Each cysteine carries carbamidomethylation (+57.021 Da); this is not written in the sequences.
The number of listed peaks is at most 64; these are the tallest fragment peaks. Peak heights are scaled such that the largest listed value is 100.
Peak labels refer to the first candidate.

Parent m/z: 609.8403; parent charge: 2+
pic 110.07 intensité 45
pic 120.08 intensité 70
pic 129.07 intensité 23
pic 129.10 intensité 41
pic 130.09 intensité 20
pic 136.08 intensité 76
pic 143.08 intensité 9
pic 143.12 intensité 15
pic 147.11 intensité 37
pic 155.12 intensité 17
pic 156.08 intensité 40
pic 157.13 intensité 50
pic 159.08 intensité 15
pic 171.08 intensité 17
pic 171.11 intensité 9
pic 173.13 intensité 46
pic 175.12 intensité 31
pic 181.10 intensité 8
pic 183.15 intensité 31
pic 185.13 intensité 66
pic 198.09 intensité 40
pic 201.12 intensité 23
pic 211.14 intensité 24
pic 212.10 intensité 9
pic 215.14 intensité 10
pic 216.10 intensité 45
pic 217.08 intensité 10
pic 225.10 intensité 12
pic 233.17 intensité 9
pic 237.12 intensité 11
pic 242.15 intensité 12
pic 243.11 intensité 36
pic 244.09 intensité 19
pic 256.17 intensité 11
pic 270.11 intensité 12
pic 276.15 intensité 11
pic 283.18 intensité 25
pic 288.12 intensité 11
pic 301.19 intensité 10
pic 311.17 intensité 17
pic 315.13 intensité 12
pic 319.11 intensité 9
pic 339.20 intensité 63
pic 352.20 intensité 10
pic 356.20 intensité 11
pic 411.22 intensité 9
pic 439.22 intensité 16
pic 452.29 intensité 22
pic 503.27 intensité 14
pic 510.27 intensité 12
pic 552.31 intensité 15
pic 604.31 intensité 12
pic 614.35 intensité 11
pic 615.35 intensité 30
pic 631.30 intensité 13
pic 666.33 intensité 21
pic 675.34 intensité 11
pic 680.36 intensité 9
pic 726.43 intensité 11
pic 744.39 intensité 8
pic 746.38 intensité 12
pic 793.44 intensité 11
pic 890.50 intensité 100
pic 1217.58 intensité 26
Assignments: y1 147.11; y2 276.15; y3 439.22; y4 552.31; y5 680.36; y6 793.44; y7 890.50; b2 129.07; b3 216.10; y1-H2O 129.10; y1-NH3 130.09; b3-H2O 198.09; b4-H2O 311.17; internal-PLQ 339.20; internal-IPLQ 452.29; internal-PLQLY 615.35; internal-PLQLYE 744.39; Y immonium 136.08
Match: GASIPLQLYEK (very high, 99%)
Modifications: none; Formula: C56H91N13O17; Theoretical neutral mass: 1217.6656 Da; Matched intensity: 39%; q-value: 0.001; Observed mass: 1217.666 Da; Stretches of unproven order: G1-A2

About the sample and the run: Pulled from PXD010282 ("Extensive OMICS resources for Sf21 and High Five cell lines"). Species listed for the study: Spodoptera frugiperda and Trichoplusia ni. Sample details: strain: Sf21; material: cells; extract: tryptic peptides, high pH reversed-phase prefractionated; method: MaxQuant Andromeda peak list, HCD FTMS. Protease used: trypsin. Fragment peaks have been charge-reduced to 1+ wherever their charge could be determined.